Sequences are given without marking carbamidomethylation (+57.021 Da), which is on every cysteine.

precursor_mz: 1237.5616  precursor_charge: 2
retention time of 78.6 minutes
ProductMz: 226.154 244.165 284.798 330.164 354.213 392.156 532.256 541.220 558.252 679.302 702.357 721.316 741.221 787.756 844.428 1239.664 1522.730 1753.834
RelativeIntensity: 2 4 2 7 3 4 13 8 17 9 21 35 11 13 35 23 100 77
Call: (fo)-TSLNNYCAPGYVFDAAGICQPK
Confidence: outside chance, 35%
Lower-ranked matches: none of these (favoured, 65%)
Peak assignments:
226.154 y(2)-18
244.165 y(2)
330.164 b(3)
354.213 y(3)-18
392.156 int. NNY
532.256 y(4)
541.220 b(5)-17
558.252 b(5)
679.302 int. PGYVFD
702.357 y(6)
721.316 b(6)
844.428 y(8)
1522.730 y(14)

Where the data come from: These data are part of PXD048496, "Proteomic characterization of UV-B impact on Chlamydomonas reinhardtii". organism=Chlamydomonas reinhardtii. Experimental condition: material: cells, membrane-enriched pellet; treatment: control (UV-B blocked); time: 16 h; medium: High Salt Medium. The protease here was trypsin. What were the spectra measured on? Q Exactive HF.